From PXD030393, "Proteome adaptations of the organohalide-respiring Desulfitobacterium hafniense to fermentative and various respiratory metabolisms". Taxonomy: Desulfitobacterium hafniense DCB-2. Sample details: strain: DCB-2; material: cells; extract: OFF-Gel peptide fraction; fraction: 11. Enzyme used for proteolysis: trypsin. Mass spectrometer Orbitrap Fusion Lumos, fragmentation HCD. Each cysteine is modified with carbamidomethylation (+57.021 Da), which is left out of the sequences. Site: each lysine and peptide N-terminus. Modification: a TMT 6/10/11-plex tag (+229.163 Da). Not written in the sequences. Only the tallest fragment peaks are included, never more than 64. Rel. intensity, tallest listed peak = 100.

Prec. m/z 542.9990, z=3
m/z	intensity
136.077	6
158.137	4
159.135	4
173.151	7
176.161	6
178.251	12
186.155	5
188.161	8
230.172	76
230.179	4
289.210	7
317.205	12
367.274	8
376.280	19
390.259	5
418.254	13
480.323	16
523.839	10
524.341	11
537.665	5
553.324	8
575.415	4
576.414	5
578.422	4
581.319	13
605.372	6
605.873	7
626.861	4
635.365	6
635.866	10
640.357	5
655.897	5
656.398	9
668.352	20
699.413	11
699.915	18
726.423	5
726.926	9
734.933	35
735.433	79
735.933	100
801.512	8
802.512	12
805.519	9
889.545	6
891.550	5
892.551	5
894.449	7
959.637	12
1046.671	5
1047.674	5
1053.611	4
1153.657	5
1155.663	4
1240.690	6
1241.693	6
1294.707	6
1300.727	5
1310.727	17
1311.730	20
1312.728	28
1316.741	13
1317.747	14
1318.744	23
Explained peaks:
376.280,y1
367.274,y2 2+
959.637,y4
480.323,y4 2+
1046.671,y5
523.839,y5 2+
605.372,y6 2+
655.897,y7 2+
317.205,b1
418.254,b2
581.319,b3
668.352,b4
894.449,b6
289.210,a1
390.259,a2
553.324,a3
640.357,a4
136.077,imm Y
230.172,cleaved tag
524.341,y5 2+ isotope
605.873,y6 2+ isotope
1047.674,y5 isotope
Rank 1: STYSPEKK
Confidence: 0.99
Other possibilities: n/a
Molecular formula: C65[13C]12H126N13[15N]3O21; Calculated monoisotopic mass: 1625.9597 Da; Precursor error: +9.5 ppm; Protein's organism: Desulfitobacterium hafniense; Stretches of unproven order: P5-E6